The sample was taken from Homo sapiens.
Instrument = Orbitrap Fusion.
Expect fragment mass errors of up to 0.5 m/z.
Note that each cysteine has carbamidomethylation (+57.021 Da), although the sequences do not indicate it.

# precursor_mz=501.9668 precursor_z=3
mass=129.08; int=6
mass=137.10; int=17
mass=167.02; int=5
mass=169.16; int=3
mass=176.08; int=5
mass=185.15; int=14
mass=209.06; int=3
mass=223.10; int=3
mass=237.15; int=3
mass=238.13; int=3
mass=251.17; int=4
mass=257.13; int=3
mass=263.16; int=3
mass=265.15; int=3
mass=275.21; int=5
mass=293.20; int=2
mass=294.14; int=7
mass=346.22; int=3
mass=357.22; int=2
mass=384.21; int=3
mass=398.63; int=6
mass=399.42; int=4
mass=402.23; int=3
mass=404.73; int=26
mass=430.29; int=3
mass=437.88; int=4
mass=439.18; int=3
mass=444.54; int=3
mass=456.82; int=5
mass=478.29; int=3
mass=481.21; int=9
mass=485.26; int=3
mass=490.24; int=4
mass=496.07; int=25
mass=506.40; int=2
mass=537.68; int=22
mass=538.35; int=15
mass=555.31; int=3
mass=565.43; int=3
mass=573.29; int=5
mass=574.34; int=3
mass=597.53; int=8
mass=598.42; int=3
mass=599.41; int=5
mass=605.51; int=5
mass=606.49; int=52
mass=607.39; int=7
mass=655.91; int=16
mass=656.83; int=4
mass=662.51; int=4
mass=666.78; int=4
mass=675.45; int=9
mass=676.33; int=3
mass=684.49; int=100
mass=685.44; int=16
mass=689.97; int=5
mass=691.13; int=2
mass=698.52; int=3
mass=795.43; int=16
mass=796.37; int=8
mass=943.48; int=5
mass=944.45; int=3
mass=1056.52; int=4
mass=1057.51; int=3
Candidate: K[+8.0142]GVHLR[+10.0083]PVNQTAR[+10.0083]
Conf.: 99%
Mods: a heavy SILAC label on K1, a heavy SILAC label on R6 and a heavy SILAC label on R13 | Calculated monoisotopic mass: 1502.8788 Da | Error: -0.2 ppm | Matched intensity: 63% | Cleavages seen: 11 of 12 | Protein match: Shootin-1 (SHTN1, A0MZ66) | Residues: 419-431 | Protein's organism: Homo sapiens | Order not fixed by the main ion series: T11-A12
Fragment ions: {"y1": 185.15, "y3": 357.22, "y4": 485.26, "y5": 599.41, "y6": 698.52, "y7": 795.43, "y8++": 481.21, "y9++": 537.68, "y10++": 606.49, "y10+++": 404.73, "y11++": 655.91, "y12++": 684.49, "b3": 293.20, "b4": 430.29, "y2-H2O": 238.13, "y10-H2O++": 597.53, "y12-H2O++": 675.45, "b3-H2O": 275.21, "a3": 265.15, "prec-H2O+++": 496.07, "y7 isotope": 796.37}